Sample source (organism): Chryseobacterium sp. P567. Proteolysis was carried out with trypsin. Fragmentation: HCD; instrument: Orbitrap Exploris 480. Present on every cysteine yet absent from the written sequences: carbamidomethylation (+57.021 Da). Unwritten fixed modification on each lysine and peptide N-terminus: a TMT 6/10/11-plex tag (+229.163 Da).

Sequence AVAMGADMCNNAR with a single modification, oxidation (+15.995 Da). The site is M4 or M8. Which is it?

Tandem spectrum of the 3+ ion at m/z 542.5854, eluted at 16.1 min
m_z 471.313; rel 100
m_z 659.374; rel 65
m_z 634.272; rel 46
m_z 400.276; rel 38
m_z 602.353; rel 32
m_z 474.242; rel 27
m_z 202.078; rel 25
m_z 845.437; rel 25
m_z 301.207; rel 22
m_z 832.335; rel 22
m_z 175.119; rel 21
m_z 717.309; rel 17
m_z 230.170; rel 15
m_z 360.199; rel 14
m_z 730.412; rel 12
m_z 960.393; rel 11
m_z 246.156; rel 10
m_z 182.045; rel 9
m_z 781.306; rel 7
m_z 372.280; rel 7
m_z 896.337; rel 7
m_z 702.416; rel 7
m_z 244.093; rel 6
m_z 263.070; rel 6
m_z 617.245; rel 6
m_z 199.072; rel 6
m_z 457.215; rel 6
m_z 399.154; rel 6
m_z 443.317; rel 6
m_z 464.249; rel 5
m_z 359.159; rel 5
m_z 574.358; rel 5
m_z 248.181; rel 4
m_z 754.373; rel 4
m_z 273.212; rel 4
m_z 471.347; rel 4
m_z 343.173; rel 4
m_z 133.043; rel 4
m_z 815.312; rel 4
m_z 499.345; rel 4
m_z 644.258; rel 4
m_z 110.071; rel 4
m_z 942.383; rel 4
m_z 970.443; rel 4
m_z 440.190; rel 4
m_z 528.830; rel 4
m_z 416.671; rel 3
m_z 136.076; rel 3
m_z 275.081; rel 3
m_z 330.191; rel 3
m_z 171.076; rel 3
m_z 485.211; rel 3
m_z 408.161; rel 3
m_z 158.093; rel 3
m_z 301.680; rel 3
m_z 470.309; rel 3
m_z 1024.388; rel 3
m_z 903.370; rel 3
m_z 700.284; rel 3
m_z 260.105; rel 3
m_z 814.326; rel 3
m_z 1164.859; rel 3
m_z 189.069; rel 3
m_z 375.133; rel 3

It is M8, and not M4, that fits b4 at 602.353, b5 at 659.374 and b7 at 845.437. Site = M8; peptide = AVAMGADM[Oxidation]CNNAR.

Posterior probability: 99%
Labelled peaks:
mz,ion
175.119,y1
246.156,y2
360.199,y3
474.242,y4
634.272,y5
781.306,y6
896.337,y7
1024.388,y9
301.207,b1
400.276,b2
471.313,b3
602.353,b4
659.374,b5
730.412,b6
845.437,b7
158.093,y1-NH3
343.173,y3-NH3
457.215,y4-NH3
617.245,y5-NH3
717.309,y6-CH4SO
832.335,y7-CH4SO
903.370,y8-CH4SO
960.393,y9-CH4SO
273.212,a1
372.280,a2
443.317,a3
574.358,a4
702.416,a6
189.069,internal-MG
244.093,internal-GAD
260.105,internal-AMG
263.070,internal-DM[Oxidation]
275.081,internal-CN
375.133,internal-MGAD
133.043,imm. C(cam)
230.170,intact tag